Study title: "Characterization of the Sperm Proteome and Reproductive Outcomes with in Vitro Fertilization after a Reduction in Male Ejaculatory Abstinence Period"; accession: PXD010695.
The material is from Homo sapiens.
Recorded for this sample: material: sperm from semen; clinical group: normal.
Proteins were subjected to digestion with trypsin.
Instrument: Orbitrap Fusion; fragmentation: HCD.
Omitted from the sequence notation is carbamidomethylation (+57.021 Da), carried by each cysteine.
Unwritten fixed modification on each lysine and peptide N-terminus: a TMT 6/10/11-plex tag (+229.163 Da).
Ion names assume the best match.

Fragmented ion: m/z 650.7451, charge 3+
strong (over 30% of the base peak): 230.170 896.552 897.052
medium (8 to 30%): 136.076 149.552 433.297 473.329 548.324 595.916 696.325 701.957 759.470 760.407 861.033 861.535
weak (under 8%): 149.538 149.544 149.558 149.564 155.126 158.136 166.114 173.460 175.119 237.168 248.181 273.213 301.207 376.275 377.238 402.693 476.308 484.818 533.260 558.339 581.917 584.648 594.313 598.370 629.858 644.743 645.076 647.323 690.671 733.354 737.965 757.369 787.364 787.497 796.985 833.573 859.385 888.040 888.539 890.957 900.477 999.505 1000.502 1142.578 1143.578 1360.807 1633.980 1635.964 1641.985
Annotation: 376.275 -> y1 +K, 433.297 -> y2 +G, 548.324 -> y3 +D, 760.407 -> y5 +PD, 737.965 -> y7^2+ +KK, 787.497 -> y8^2+ +V, 377.238 -> b1 +F, 476.308 -> b2 +V, 833.573 -> b3 +K, 595.916 -> b4^2+ +K, 701.957 -> b6^2+ +PD, 759.470 -> b7^2+ +D, 644.743 -> p-H2O^3+, 645.076 -> p-NH3^3+, 230.170 -> intact tag
Match: FVKKPDDGK
Estimated confidence: 0.99
Mods: only the fixed ones
Cleavages seen: 7 of 8
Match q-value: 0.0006
Protein match: Lactoylglutathione lyase (GLO1, Q04760)
Residues: 149-157
Species: Homo sapiens
Order taken from the database: P5-D6